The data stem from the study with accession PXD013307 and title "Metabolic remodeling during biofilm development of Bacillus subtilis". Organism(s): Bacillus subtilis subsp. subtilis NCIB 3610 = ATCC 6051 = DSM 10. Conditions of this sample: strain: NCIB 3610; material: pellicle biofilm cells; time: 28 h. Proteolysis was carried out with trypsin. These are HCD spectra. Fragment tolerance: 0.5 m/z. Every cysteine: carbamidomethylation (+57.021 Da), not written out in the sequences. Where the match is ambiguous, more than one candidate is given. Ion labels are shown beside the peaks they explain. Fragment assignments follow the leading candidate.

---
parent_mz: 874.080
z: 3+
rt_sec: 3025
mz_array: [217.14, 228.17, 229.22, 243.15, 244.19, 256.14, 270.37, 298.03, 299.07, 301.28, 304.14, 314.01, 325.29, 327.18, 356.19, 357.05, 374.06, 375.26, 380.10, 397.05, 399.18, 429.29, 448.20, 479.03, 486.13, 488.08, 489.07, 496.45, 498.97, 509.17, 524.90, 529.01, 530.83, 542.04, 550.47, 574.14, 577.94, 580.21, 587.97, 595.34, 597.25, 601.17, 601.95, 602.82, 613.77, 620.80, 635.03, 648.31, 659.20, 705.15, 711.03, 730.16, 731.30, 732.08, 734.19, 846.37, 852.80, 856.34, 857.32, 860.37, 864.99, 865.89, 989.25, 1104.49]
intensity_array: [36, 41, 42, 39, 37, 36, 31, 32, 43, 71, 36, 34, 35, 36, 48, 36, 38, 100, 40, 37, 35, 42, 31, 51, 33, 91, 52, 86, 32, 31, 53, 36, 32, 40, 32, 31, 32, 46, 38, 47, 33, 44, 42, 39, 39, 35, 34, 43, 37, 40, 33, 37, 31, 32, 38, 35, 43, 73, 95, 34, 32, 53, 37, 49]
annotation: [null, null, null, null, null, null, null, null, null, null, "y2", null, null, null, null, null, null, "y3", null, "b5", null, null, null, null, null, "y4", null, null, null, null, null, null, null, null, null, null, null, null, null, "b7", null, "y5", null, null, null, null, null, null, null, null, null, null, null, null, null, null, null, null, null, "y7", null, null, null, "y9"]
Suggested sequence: GNPAGVVLQGDDYTEDEMQIIAER (confidence 90%)
Chemical formula: C110H174N30O42S
Calculated monoisotopic mass: 2619.2123 Da
Share of listed intensity explained: 16%
Backbone bonds with an ion: 8 of 23
Source protein: Uncharacterized isomerase YfhB (yfhB, O31570)
Position in protein: 19-42
Observed mass: 2619.218 Da
Order not shown by the fragments: G1-G5, L8-E15, D16-E17, M18-Q19, E23-R24